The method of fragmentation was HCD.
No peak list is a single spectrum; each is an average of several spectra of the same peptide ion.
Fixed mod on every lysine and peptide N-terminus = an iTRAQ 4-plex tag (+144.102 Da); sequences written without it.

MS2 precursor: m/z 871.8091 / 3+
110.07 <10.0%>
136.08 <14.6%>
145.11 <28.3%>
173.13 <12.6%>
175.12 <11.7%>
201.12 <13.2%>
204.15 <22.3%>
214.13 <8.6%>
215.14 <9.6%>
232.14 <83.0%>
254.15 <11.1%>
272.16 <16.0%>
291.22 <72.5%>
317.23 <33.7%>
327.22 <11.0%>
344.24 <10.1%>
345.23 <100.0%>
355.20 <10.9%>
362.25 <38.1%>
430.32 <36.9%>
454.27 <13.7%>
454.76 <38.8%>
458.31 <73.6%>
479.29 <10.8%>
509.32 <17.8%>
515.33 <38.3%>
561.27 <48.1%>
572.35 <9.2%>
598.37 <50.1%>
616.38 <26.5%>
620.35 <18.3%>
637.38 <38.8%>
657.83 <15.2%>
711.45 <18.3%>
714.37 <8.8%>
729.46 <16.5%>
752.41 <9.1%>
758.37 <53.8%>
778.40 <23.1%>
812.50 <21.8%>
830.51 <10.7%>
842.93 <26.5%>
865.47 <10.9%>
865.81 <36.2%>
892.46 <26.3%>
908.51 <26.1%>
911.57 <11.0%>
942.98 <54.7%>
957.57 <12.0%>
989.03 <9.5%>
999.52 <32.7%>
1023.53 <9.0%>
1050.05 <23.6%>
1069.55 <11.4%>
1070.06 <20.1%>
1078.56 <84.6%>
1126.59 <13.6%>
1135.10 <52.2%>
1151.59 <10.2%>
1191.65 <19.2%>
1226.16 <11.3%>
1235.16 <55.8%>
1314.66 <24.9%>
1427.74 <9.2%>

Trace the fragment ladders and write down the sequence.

With a charge of 3+, the precursor at m/z 871.8091 amounts to 2612.405 Da as a neutral molecule.

y ions: C-terminus first, starting mass water plus a proton (19.018):
y1 291.22: +272.20 = K(+144.10)
y2 362.25: +71.03 = A
y3 509.32: +147.07 = F
y4 637.38: +128.06 = Q
y5 752.41: +115.03 = D
y6 908.51: +156.10 = R
y7 1023.53: +115.02 = D
y8 1151.59: +128.06 = Q
y9 1314.66: +163.07 = Y
y10 1427.74: +113.08 = L/I
Going from the last y ion to the whole peptide (MH+): 1185.67 = a gap that this step does not resolve

b ladder, read from the N-terminal end, beginning with a proton (1.007):
b1 232.14: +231.13 = S with the terminal +144.10
b2 345.23: +113.09 = L/I
b3 458.31: +113.08 = L/I
b4 515.33: +57.02 = G
b5 616.38: +101.05 = T
b6 729.46: +113.08 = L/I
b7 830.51: +101.05 = T

From b 830.51, y 1427.74 and the neutral mass: 356.17 = a gap that this step does not resolve

Partial sequence: SLLGTLT(356.17 Da)LYQDRDQFAK. Each L may be isoleucine.

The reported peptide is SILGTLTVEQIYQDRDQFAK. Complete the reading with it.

VEQ weighs 356.170, for the gap of 356.17.
Total: 2612.405 Da calculated, 2612.405 Da from the precursor.

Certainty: secure, 99%
Annotated peaks: b2+ (345.23), y17++ (1078.56), b1+ (232.14), b3+ (458.31), y1+ (291.22), y14++ (942.98), y18++ (1135.10), b5-H2O+ (598.37), y6++ (454.76), y4+ (637.38), b4+ (515.33), y2+ (362.25), a3+ (430.32), prec-H2O+++ (865.81), a2+ (317.23), y15++ (999.52), intact tag (145.11), b5+ (616.38), y12++ (842.93), y13++ (892.46), y6+ (908.51), y9+ (1314.66), y16++ (1050.05), y11++ (778.40), a1+ (204.15), b7-H2O+ (812.50), y17-NH3++ (1070.06), y19++ (1191.65), b6-H2O+ (711.45), y4-NH3+ (620.35), y3+ (509.32), b6+ (729.46), internal LGT (272.16), y9++ (657.83), Y immonium (136.08), b18++ (1126.59), internal TV (201.12), internal TV-CO (173.13), y17-H2O++ (1069.55), internal LGT-H2O (254.15), b8-H2O+ (911.57), b2-H2O+ (327.22), b7+ (830.51), y8+ (1151.59), y2-H2O+ (344.24), internal TL (215.14), b16++ (989.03), y10+ (1427.74), y5+ (752.41), y7+ (1023.53), y10++ (714.37)